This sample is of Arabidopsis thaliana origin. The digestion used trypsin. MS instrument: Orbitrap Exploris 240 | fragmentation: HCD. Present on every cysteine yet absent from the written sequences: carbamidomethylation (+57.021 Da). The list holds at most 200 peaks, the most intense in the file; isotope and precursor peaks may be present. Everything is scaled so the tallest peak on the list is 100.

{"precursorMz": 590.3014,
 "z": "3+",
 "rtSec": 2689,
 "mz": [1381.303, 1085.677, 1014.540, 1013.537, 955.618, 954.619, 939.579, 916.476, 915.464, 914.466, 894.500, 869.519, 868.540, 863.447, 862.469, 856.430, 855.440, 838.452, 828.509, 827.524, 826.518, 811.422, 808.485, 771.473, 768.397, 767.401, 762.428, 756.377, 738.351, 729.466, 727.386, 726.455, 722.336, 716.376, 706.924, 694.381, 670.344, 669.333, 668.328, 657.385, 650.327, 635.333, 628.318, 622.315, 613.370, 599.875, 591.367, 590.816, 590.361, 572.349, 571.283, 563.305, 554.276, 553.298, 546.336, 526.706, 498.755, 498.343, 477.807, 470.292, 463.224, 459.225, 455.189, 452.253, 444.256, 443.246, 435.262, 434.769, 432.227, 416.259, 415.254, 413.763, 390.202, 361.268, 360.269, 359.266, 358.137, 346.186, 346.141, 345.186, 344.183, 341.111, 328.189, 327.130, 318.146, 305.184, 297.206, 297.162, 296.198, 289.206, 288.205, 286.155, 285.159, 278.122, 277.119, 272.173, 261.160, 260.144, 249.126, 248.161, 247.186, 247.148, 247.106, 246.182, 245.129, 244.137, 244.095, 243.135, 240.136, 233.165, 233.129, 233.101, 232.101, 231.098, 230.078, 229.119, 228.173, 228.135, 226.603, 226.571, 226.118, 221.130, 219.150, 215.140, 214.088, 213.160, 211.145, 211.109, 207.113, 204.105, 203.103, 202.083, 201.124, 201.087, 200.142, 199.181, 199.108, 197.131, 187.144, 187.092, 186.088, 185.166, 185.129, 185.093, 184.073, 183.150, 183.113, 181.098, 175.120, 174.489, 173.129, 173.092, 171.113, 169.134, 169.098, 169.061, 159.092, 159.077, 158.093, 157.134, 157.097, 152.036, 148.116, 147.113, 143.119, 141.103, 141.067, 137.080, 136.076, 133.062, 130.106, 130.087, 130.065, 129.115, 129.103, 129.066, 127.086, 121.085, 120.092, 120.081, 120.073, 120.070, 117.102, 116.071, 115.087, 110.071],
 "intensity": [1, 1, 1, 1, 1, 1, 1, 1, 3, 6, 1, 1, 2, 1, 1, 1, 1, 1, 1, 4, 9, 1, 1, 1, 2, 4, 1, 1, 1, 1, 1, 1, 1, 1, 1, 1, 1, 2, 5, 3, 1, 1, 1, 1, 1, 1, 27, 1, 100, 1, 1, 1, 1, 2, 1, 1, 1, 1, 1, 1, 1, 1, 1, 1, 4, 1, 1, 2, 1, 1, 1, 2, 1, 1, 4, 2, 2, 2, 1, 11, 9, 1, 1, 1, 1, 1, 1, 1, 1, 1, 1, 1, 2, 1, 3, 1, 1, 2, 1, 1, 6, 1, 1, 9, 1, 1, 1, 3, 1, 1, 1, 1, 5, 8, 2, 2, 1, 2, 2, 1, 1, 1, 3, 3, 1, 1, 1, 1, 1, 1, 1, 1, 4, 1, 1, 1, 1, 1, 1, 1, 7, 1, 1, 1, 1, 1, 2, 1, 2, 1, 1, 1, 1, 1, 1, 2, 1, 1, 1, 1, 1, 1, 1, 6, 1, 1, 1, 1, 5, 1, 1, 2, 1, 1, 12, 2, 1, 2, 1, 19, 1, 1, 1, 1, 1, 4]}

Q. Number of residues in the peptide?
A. 17 residues in total.

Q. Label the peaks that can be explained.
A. 116.071 y2-NH3++ | 120.081 imm F | 121.085 imm F isotope | 129.103 y1-H2O | 130.087 y1-NH3 | 147.113 y1 | 148.116 y1 isotope | 158.093 a2 | 169.061 b2-NH3 | 186.088 b2 | 187.092 b2 isotope | 248.161 y2 | 285.159 b3 | 305.184 y3 | 432.227 int GQVF | 452.253 y4 | 463.224 int FVDT | 498.755 y9-NH3++ | 553.298 y5 | 571.283 b6 | 628.318 b7 | 650.327 y12++ | 668.328 y6 | 669.333 y6 isotope | 738.351 b8-H2O | 756.377 b8 | 767.401 y7 | 855.440 b9 | 856.430 y16++ | 914.466 y8 | 915.464 y8 isotope | 1013.537 y9 | 1014.540 y9 isotope

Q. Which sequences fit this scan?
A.
  GQVQGTGQVFVDTFGTK (confidence 99%)

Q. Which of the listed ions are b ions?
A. b2, b3, b6, b7, b8 and b9.

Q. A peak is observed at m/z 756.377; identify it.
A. The peak at m/z 756.377 comes from b8, that is, the first 8 residues (GQVQGTGQ), charge 1+.